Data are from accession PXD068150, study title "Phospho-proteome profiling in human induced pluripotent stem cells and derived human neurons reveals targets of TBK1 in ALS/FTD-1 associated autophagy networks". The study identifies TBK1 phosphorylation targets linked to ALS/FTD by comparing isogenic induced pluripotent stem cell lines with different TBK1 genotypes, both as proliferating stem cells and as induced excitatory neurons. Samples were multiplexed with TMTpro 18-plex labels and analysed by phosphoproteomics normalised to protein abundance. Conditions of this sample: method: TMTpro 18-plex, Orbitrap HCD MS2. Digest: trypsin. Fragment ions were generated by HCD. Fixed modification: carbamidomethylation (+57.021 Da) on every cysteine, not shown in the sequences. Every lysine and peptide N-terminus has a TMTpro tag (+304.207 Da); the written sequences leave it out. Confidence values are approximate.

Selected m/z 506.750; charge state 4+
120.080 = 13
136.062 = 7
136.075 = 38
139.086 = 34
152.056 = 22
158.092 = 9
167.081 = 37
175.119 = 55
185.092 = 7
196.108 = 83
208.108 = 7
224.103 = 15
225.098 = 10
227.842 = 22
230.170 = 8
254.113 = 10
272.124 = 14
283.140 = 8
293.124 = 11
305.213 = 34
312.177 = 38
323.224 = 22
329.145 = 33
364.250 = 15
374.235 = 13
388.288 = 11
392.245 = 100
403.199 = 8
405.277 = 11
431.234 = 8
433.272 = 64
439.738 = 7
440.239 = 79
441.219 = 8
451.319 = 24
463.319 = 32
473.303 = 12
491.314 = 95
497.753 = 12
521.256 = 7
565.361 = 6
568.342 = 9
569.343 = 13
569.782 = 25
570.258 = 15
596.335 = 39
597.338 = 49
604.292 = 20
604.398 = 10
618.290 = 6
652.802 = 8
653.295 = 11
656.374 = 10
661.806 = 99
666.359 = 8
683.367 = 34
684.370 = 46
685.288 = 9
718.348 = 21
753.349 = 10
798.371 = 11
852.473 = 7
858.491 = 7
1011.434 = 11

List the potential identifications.
SVLDS(ph)PSRLDEEHR
Estimated probability: 0.99

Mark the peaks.
158.092 y1-NH3+ | 175.119 y1+ | 305.213 tag ion | 312.177 y2+ | 364.250 a1+ | 392.245 b1+ | 441.219 y3+ | 463.319 a2+ | 473.303 b2-H2O+ | 491.314 b2+ | 521.256 y8++ | 569.782 y9++ | 570.258 y4+ | 604.292 y10-H3PO4++ | 604.398 b3+ | 661.806 y11-H3PO4++ | 685.288 y5+ | 718.348 y12-H3PO4++ | 798.371 y6+

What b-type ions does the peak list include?
b1, b2 and b3.

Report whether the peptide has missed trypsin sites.
1 skipped, after R8.

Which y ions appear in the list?
y1, y2, y3, y4, y5, y6, y8 and y9.

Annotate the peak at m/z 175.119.
The signal at m/z 175.119 corresponds to y1+, namely the last residue (R), charge 1+.